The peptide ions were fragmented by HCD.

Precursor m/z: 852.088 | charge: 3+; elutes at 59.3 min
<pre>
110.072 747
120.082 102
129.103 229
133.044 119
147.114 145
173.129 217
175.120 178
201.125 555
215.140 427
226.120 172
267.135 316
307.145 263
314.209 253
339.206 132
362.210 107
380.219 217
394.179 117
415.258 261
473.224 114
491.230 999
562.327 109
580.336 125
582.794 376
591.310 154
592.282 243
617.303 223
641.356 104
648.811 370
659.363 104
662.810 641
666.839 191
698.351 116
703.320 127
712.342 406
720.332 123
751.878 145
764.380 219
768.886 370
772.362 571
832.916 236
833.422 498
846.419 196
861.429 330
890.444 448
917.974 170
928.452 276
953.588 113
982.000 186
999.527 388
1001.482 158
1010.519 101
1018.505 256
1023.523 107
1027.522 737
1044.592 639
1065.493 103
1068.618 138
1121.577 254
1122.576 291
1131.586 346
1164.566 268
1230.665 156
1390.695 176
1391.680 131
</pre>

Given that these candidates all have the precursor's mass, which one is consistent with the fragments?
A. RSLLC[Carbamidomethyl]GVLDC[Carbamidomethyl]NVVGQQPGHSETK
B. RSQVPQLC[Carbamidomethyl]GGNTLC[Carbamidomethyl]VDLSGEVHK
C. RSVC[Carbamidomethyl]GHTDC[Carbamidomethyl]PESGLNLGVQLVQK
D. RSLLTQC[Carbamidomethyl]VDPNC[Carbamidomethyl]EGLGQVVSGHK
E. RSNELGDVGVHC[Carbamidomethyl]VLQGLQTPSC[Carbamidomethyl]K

Pick E, RSNELGDVGVHC[Carbamidomethyl]VLQGLQTPSC[Carbamidomethyl]K. Matched b and y ion counts: 1 for A, 1 for B, 1 for C, 1 for D and 24 for E.

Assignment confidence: confident
Fragment ions:
110.072  imm(H)
129.103  y1-H2O
133.044  imm(C(cam))
147.114  y1
307.145  y2
394.179  y3
473.224  y4-H2O
491.230  y4
582.794  b11^2+
592.282  y5
662.810  b12^2+
712.342  b13^2+
720.332  y6
764.380  y13^2+
768.886  b14^2+
772.362  b7
832.916  b15^2+
833.422  y7
846.419  parent-NH3^3+
861.429  b16^2+
890.444  y8
917.974  b17^2+
928.452  b9
982.000  b18^2+
999.527  a10
1001.482  y9-NH3
1018.505  y9
1023.523  b19-H2O^2+
1027.522  b10
1131.586  y10
1230.665  y11
1390.695  y12